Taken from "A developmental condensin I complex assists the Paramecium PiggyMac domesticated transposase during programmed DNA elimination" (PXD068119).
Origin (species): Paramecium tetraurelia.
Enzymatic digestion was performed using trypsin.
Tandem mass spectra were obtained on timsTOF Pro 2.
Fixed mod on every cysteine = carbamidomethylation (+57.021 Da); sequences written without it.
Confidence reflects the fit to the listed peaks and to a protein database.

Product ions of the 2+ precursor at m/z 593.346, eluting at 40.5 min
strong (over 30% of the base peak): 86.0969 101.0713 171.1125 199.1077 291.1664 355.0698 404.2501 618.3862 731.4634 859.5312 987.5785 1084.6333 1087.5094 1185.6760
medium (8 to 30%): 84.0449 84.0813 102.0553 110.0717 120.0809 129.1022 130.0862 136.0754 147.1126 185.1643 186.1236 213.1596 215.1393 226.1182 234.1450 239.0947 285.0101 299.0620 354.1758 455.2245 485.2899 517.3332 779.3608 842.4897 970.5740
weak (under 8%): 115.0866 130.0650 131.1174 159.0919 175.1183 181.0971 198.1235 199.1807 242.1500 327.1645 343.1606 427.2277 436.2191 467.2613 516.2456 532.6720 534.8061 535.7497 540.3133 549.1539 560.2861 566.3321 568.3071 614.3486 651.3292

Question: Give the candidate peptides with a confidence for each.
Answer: TPQQITLIGSK
Reliability: firm, 99%
Not ruled out: none

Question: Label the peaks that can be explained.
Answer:
m/z 147.11: y1 +K
m/z 234.15: y2 +S
m/z 291.17: y3 +G
m/z 404.25: y4 +I
m/z 517.33: y5 +L
m/z 618.39: y6 +T
m/z 731.46: y7 +I
m/z 859.53: y8 +Q
m/z 987.58: y9 +Q
m/z 1084.63: y10 +P
m/z 199.11: b2 +TP
m/z 327.16: b3 +Q
m/z 455.22: b4 +Q
m/z 568.31: b5 +I
m/z 129.10: y1-H2O
m/z 130.09: y1-NH3
m/z 842.49: y8-NH3
m/z 485.29: y9-H2O^2+
m/z 181.10: b2-H2O
m/z 171.11: a2
m/z 427.23: a4
m/z 540.31: a5
m/z 1185.68: precursor
m/z 198.12: internal PQ-CO
m/z 215.14: internal IT
m/z 226.12: internal PQ
m/z 242.15: internal QI
m/z 354.18: internal PQQ
m/z 467.26: internal PQQI
m/z 84.04: immonium Q-NH3
m/z 84.08: immonium K-NH3
m/z 86.10: immonium L/I
m/z 101.07: immonium Q

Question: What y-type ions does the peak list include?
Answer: y1, y2, y3, y4, y5, y6, y7, y8, y9 and y10.

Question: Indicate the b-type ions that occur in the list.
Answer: b2, b3, b4 and b5.

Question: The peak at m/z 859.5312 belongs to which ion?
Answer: The ion y8 gives the peak at m/z 859.5312; it corresponds to the last 8 residues (QITLIGSK), charge 1+.